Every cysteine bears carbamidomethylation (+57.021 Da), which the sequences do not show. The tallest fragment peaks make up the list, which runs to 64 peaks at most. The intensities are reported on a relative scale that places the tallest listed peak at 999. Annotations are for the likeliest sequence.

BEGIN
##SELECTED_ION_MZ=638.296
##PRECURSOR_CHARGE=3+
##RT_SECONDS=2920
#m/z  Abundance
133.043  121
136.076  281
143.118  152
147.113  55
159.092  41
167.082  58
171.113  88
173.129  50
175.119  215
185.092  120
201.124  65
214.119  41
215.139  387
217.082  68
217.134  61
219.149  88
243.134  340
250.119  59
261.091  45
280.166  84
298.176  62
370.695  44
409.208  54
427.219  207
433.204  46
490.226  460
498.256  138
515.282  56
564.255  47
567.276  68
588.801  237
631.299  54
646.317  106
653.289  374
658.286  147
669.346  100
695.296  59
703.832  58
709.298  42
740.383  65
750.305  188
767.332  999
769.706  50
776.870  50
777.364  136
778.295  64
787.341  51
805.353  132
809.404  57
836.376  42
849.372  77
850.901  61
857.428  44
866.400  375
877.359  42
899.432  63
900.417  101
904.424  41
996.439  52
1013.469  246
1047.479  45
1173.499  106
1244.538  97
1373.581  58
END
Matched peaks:
immonium C(cam): 133.043
immonium Y: 136.076
internal-PS-H2O: 167.082
internal-SL-CO: 173.129
y1: 175.119
internal-PS: 185.092
internal-SL: 201.124
internal-VN: 214.119
a2: 215.139
b2: 243.134
internal-PSL-H2O: 280.166
internal-PSL: 298.176
b4-H2O: 409.208
b4: 427.219
y3: 433.204
y4: 490.226
internal-PSLEA: 498.256
y5: 653.289
internal-PSLEAC: 658.286
b6: 669.346
b7: 740.383
y6-NH3: 750.305
y6: 767.332
y7-NH3: 849.372
y7: 866.400
b8: 900.417
y8-NH3: 996.439
y8: 1013.469
b9: 1047.479
y9: 1173.499
y10: 1244.538
y11: 1373.581
Top hit: IEPSLEACFVNYGEER
Confidence: 99%
Lower-ranked matches: -
Formula: C83H125N21O29S
Theoretical neutral mass: 1911.8673 Da
Bonds covered: 12 of 15
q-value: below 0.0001
Protein match: Ribonuclease E (cafA2, Q0K8K8)
Location: 49-64
Neutral mass: 1911.866 Da
Order not fixed by the main ion series: I1-E2, P3-S4

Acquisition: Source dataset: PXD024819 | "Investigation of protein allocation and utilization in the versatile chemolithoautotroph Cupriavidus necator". Source species: Cupriavidus necator H16. Experimental condition: strain: H16 (DSM 428); genome: GCA_000009285.2; material: whole cells; setting: chemostat steady state; medium: minimal medium, ammonium limitation (fructose carbon source); dilution rate: 0.20 per hour. For digestion, trypsin was used. MS2 spectra: HCD, acquired on Q Exactive HF.